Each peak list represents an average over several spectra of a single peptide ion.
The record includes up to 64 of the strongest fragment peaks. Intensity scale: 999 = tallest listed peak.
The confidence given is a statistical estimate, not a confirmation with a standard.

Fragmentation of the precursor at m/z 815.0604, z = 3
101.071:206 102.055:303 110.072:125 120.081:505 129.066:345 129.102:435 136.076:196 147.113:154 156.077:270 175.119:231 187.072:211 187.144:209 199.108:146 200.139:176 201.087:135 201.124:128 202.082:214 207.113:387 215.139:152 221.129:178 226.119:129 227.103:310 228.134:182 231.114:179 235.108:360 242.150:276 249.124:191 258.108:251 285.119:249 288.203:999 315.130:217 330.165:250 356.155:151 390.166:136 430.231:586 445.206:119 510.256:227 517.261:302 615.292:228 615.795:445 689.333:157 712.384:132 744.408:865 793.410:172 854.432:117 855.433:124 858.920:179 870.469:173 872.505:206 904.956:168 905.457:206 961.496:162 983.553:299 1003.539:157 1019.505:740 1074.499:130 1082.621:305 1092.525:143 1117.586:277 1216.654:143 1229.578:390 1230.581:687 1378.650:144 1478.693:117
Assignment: NSTAM(ox)LTTFN(deam)EVNMKPIMDLR
Estimated confidence: low, 50%
Close rivals: N(deam)STAM(ox)LTTFNEVNMKPIMDLR - low, 40%
Positional isomers that this scan does not fully resolve.
Source protein: Dihydrolipoyllysine-residue succinyltransferase component of 2-oxoglutarate dehydrogenase complex (sucB, P0AFG6)
Annotated peaks for the leading candidate:
101.071 206 ?
102.055 303 imm(E)
110.072 125 ?
120.081 505 imm(F)
129.066 345 ?
129.102 435 ?
136.076 196 ?
147.113 154 ?
156.077 270 ?
175.119 231 y1
187.072 211 ?
187.144 209 ?
199.108 146 ?
200.139 176 ?
201.087 135 ?
201.124 128 ?
202.082 214 b2
207.113 387 ?
215.139 152 ?
221.129 178 ?
226.119 129 ?
227.103 310 ?
228.134 182 ?
231.114 179 ?
235.108 360 ?
242.150 276 ?
249.124 191 ?
258.108 251 ?
285.119 249 b3-18
288.203 999 y2
315.130 217 ?
330.165 250 ?
356.155 151 b4-18
390.166 136 ?
430.231 586 ?
445.206 119 ?
510.256 227 ?
517.261 302 ?
615.292 228 ?
615.795 445 ?
689.333 157 ?
712.384 132 ?
744.408 865 y6
793.410 172 ?
854.432 117 ?
855.433 124 ?
858.920 179 ?
870.469 173 ?
872.505 206 y7
904.956 168 ?
905.457 206 ?
961.496 162 ?
983.553 299 ?
1003.539 157 y8
1019.505 740 ?
1074.499 130 ?
1082.621 305 ?
1092.525 143 ?
1117.586 277 y9
1216.654 143 y10
1229.578 390 ?
1230.581 687 ?
1378.650 144 ?
1478.693 117 ?

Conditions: The sample originates from Escherichia coli. Fragmentation: HCD.